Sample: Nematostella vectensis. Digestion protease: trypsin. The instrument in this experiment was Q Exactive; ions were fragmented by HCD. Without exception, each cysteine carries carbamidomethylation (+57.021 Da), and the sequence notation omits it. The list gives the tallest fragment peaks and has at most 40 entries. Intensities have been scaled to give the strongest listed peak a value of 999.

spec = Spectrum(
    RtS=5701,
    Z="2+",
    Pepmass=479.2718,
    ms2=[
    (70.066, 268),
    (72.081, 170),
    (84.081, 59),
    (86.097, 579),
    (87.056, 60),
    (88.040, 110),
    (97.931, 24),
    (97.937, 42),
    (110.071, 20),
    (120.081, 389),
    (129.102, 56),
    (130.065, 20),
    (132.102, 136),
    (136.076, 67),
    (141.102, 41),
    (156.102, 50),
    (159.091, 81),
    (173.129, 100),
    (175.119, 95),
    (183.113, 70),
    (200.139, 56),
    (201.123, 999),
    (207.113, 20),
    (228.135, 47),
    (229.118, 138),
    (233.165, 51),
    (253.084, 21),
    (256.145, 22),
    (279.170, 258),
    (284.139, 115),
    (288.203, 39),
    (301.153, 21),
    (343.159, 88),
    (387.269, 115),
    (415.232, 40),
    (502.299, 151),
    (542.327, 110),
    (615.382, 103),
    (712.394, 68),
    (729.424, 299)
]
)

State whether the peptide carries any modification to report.
No.

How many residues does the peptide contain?
8 residues.

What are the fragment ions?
{"175.119": "y1", "502.299": "y4", "615.382": "y5", "729.424": "y6", "229.118": "b2", "343.159": "b3", "712.394": "y6-17", "201.123": "a2", "200.139": "internal-NI-28", "228.135": "internal-NI", "72.081": "imm. V", "86.097": "imm. L/I", "87.056": "imm. N"}

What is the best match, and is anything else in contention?
#1 VENIVVER (prob. 90%)

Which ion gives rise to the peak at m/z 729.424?
The peak at m/z 729.424 is assigned to y6, which represents the last 6 residues (NIVVER), charge 1+.

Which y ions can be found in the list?
y1, y4, y5 and y6.

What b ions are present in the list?
b2 and b3.